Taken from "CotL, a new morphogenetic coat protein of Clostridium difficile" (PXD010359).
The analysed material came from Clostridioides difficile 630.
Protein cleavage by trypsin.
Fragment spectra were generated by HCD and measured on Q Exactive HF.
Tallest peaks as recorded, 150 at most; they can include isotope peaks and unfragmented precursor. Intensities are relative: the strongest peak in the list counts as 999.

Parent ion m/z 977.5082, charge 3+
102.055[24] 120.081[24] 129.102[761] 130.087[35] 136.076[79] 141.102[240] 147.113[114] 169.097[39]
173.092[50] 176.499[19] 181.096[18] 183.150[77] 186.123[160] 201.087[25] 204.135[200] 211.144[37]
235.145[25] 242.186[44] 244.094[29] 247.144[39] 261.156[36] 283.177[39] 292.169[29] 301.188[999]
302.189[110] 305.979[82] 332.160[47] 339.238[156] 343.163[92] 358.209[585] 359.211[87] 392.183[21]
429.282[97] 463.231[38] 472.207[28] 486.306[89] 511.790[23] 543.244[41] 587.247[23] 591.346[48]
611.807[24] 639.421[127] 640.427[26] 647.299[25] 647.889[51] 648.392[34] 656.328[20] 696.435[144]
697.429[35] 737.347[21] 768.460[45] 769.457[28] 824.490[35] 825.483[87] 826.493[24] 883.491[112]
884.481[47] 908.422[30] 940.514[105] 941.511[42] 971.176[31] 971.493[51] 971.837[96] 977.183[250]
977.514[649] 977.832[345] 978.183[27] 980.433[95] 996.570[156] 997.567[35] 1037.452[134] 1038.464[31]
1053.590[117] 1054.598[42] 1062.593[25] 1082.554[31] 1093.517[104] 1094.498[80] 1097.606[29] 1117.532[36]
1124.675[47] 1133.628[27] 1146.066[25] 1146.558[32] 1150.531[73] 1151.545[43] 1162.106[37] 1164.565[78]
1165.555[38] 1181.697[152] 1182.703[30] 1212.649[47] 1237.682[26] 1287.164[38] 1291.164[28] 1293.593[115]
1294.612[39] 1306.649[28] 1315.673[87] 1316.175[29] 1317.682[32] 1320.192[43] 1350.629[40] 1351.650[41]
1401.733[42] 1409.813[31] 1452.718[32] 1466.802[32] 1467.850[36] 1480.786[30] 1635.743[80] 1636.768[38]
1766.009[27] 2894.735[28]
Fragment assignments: y1 = 147.113, y2 = 204.135, y3 = 301.188, y4 = 429.282, y6 = 639.421, y7 = 768.460, y8 = 883.491, y9 = 996.570, y19²⁺ = 1097.606, y20²⁺ = 1162.106, y21²⁺ = 1212.649, y23²⁺ = 1320.192, y24²⁺ = 1401.733, b2 = 292.169, b6 = 737.347, b8 = 980.433, b9 = 1093.517, b10 = 1164.565, b11 = 1293.593, b11²⁺ = 647.299, b14 = 1635.743, b22²⁺ = 1315.673, y1-H2O = 129.102, y1-NH3 = 130.087, y2-H2O = 186.123, y3-H2O = 283.177, b22-H2O²⁺ = 1306.649, parent-H2O³⁺ = 971.493, int PIK = 339.238, int LND = 343.163, int ELND = 472.207, Imm-E = 102.055, Imm-Y = 136.076, y3 iso1 = 302.189, y6 iso1 = 640.427, y7 iso1 = 769.457, parent-H2O³⁺ iso1 = 971.837, y9 iso1 = 997.567, b22²⁺ iso1 = 1316.175
Best match: KYNTTENEIAELNDIK[Carboxymethyl]LDEPIKPGK (prob. 0.40)
Observed mass: 2929.503 Da